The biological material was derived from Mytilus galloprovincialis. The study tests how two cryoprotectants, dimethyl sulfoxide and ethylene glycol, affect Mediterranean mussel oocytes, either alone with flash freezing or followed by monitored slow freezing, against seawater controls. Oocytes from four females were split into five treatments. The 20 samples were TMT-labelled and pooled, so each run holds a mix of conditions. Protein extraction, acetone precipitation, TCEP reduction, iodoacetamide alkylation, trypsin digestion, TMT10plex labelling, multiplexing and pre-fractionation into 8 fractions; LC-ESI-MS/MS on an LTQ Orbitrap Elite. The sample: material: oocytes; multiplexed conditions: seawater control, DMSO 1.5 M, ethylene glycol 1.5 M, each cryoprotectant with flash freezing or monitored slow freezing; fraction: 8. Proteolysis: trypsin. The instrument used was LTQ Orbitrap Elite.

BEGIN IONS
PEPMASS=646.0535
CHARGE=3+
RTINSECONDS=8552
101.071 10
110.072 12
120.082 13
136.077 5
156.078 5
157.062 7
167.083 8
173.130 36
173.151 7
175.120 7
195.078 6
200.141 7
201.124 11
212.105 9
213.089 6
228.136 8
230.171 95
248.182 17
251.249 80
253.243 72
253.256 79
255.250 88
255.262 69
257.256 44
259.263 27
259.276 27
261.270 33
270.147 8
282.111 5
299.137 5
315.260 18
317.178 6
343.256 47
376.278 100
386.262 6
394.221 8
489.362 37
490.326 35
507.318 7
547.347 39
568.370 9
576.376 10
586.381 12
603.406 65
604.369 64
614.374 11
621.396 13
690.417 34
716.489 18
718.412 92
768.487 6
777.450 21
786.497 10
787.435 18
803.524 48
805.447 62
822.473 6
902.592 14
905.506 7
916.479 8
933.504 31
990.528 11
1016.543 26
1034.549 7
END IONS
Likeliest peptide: [+229.1629]-LFGGNSQTVSLNIK[+229.1629]
Est. probability: 0.99
Modified residues: a TMT 6/10/11-plex tag on the N-terminus and a TMT 6/10/11-plex tag on K14; Cleavages seen: 13 of 13; Protein: Obscurin-RhoGEF (MGAL_10B050380, A0A8B6D3Z8); Protein positions: 660-673; Neutral mass: 1935.139 Da
Fragment annotation: imm. Q 101.07 | imm. F 120.08 | internal TV-CO 173.13 | internal LN-CO 200.14 | internal TV 201.12 | internal LN 228.14 | tag ion 230.17 | a1 315.26 | b1 343.26 | y1 376.28 | y2 489.36 | b2 490.33 | b3 547.35 | a4 576.38 | y3-NH3 586.38 | y3 603.41 | b4 604.37 | a5 690.42 | y4 716.49 | b5 718.41 | a6 777.45 | y5-NH3 786.50 | b6-H2O 787.44 | y5 803.52 | b6 805.45 | y6 902.59 | a7 905.51 | b7-NH3 916.48 | b7 933.50 | b8-H2O 1016.54 | b8 1034.55